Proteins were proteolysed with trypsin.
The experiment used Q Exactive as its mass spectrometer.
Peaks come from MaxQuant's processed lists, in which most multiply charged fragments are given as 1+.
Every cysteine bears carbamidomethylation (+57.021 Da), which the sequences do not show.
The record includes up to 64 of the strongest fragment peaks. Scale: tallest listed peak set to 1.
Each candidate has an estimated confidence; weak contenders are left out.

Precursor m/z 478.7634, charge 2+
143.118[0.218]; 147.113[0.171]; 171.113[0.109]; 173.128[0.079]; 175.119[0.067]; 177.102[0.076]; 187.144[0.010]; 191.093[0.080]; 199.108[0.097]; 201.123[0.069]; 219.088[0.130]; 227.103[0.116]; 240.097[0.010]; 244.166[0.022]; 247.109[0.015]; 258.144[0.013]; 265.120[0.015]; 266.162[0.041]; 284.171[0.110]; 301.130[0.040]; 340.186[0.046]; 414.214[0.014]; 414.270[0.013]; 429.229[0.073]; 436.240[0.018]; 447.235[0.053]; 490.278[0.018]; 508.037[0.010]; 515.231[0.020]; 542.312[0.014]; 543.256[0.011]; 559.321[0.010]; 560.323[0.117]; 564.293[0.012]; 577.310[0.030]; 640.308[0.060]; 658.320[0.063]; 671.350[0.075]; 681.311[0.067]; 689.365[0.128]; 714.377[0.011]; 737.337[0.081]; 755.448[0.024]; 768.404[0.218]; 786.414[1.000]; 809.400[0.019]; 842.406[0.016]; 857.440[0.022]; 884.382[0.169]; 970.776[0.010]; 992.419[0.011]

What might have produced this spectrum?
VAPELYHK
Reliability: secure
Other candidates: none in contention

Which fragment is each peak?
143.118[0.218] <a2+>; 147.113[0.171] <y1+>; 171.113[0.109] <b2+>; 173.128[0.079] <?>; 175.119[0.067] <?>; 177.102[0.076] <?>; 187.144[0.010] <?>; 191.093[0.080] <?>; 199.108[0.097] <internal PE-CO>; 201.123[0.069] <?>; 219.088[0.130] <?>; 227.103[0.116] <internal PE>; 240.097[0.010] <?>; 244.166[0.022] <?>; 247.109[0.015] <?>; 258.144[0.013] <?>; 265.120[0.015] <?>; 266.162[0.041] <y2-H2O+>; 284.171[0.110] <y2+>; 301.130[0.040] <internal YH>; 340.186[0.046] <internal PEL>; 414.214[0.014] <internal LYH>; 414.270[0.013] <?>; 429.229[0.073] <y7++>; 436.240[0.018] <?>; 447.235[0.053] <y3+>; 490.278[0.018] <?>; 508.037[0.010] <?>; 515.231[0.020] <?>; 542.312[0.014] <y4-H2O+>; 543.256[0.011] <internal ELYH>; 559.321[0.010] <?>; 560.323[0.117] <y4+>; 564.293[0.012] <?>; 577.310[0.030] <?>; 640.308[0.060] <internal PELYH>; 658.320[0.063] <?>; 671.350[0.075] <y5-H2O+>; 681.311[0.067] <?>; 689.365[0.128] <y5+>; 714.377[0.011] <?>; 737.337[0.081] <?>; 755.448[0.024] <?>; 768.404[0.218] <y6-H2O+>; 786.414[1.000] <y6+>; 809.400[0.019] <?>; 842.406[0.016] <?>; 857.440[0.022] <?>; 884.382[0.169] <?>; 970.776[0.010] <?>; 992.419[0.011] <?>

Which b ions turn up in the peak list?
b2.

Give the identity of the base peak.
Assignment for m/z 786.414: y6+, i.e. the last 6 residues (PELYHK), charge 1+.

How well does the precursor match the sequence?
We calculate m/z 478.7636, so the error is -0.5 ppm.